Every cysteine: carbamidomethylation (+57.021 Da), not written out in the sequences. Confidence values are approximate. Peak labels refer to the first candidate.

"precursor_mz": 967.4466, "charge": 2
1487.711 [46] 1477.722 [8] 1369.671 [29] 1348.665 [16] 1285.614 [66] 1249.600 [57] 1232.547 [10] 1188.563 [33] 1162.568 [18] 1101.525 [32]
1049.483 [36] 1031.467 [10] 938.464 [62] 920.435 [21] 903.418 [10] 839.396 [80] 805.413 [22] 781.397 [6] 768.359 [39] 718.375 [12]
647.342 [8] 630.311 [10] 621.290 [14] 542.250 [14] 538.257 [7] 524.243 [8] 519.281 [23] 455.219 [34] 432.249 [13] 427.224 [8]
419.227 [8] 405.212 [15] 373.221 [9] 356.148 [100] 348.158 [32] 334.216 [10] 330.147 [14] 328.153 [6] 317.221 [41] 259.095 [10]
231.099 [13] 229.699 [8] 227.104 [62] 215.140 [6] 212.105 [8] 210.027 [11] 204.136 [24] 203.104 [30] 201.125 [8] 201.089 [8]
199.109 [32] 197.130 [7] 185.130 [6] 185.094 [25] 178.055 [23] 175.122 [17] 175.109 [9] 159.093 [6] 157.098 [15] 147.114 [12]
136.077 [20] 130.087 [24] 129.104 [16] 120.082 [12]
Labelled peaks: no assignments
Call: unassigned
Measured neutral mass: 1932.879 Da

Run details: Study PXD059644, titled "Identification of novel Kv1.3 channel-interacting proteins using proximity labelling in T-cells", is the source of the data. In terms of species, the sample is from Homo sapiens. Sample details: strain: Jurkat clone E6-1; material: cells; medium: RPMI-1640 with 10% FBS. Proteins were proteolysed with trypsin. MS used: Q Exactive. Peaks come from MaxQuant's processed lists, in which most multiply charged fragments are given as 1+.